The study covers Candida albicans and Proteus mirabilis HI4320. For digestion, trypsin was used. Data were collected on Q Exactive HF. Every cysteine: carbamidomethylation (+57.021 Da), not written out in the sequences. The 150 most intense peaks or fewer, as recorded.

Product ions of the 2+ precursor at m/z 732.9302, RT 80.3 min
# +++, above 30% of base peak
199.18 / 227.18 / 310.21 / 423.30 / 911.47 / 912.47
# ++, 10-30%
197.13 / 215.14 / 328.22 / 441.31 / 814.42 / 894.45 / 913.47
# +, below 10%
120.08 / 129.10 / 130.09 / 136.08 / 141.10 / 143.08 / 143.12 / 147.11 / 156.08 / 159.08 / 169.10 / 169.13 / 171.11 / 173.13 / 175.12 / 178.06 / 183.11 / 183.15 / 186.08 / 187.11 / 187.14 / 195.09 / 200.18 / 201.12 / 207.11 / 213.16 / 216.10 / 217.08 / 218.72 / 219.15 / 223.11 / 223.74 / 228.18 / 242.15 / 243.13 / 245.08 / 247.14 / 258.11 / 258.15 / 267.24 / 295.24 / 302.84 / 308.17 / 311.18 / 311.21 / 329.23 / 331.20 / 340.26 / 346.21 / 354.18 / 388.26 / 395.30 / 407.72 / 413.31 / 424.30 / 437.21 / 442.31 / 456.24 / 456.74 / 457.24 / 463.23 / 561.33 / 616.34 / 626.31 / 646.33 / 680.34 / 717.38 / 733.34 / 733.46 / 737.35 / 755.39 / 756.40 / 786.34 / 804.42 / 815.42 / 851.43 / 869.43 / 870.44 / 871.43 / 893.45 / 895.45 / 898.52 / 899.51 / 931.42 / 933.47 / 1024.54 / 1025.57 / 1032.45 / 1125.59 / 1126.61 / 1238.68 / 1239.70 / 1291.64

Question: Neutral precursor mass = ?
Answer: 1463.846 Da, which is the difference m/z − 1.00728 multiplied by 2.

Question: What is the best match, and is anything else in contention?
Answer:
  ILLTIPPASQAGQR 99%

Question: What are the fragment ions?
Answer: 911.47 -> y9, 912.47 -> y9 M+1, 227.18 -> b2, 310.21 -> LLT-H2O internal, 199.18 -> a2, 423.30 -> b4-H2O, 328.22 -> LLT internal, 197.13 -> LT-H2O internal, 913.47 -> y9 M+2, 894.45 -> y9-NH3, 215.14 -> LT internal, 814.42 -> y8, 441.31 -> b4, 175.12 -> y1, 228.18 -> b2 M+1, 311.21 -> LLT-H2O internal M+1, 340.26 -> b3, 424.30 -> b4-H2O M+1, 187.14 -> LT-CO internal, 717.38 -> y7, 815.42 -> y8 M+1, 1125.59 -> y11, 456.24 -> y9^2, 893.45 -> y9-H2O, 1024.54 -> y10, 895.45 -> y9-NH3 M+1, 200.18 -> a2 M+1, 413.31 -> a4, 456.74 -> y9^2 M+1, 646.33 -> y6, 329.23 -> LLT internal M+1, 169.10 -> PA internal, 1238.68 -> y12, 141.10 -> PA-CO internal, 216.10 -> SQ internal, 442.31 -> b4 M+1, 407.72 -> y8^2, 457.24 -> y9^2 M+2, 159.08 -> AS internal

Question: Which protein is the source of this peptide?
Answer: Curved DNA-binding protein (cbpA, B4ET68, Proteus mirabilis), residues 245 to 258.

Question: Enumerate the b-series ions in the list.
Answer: b2, b3 and b4.

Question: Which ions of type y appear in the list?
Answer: y1, y6, y7, y8, y9, y10, y11 and y12.